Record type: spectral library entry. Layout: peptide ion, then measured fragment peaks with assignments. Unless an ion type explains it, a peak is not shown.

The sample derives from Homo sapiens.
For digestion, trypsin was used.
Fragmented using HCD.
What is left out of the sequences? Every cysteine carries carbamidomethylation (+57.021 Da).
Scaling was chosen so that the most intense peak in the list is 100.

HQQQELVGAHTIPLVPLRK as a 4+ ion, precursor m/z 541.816
110.072	14	immonium H
183.150	7	int IP-CO
211.145	5	int IP
249.099	4	b2-NH3
257.180	23	y4 2+
266.126	11	b2
326.147	3	b5 2+
367.247	5	int PLR
416.299	6	y3
496.328	5	y4-NH3
513.353	100	y4
522.245	6	b4
564.783	8	b10 2+
606.301	23	b11-H2O 2+
612.421	9	y5
615.306	25	b11 2+
651.286	13	b5
662.844	27	b12-H2O 2+
671.848	28	b12 2+
720.373	5	b13 2+
720.878	6	b13 2+ iso1
764.370	7	b6
776.915	13	b14 2+
777.417	19	b14 2+ iso1
822.559	14	y7
863.444	4	b7
991.504	7	b9
1036.689	3	y9
Match confidence: very high, 99%

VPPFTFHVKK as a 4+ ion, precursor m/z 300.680
110.072	24	immonium H
120.081	100	immonium F
129.102	47	y1-H2O
130.086	19	y1-NH3
147.113	17	y1
169.133	13	a2
197.128	25	b2
209.139	13	int HV-CO
217.133	12	int PF-CO
228.171	5	int VK
237.134	26	int HV
245.129	5	int PF
256.171	13	y4 2+
275.207	14	y2
285.134	17	int FH
294.181	33	b3
329.706	16	y5 2+
342.184	5	int PPF
371.224	7	y6-H2O 2+
374.277	21	y3
380.230	16	y6 2+
384.201	5	int FHV
386.182	18	int TFH
493.286	19	y8-H2O 2+
511.337	26	y4
888.509	11	y7-H2O
Match confidence: very high, 99%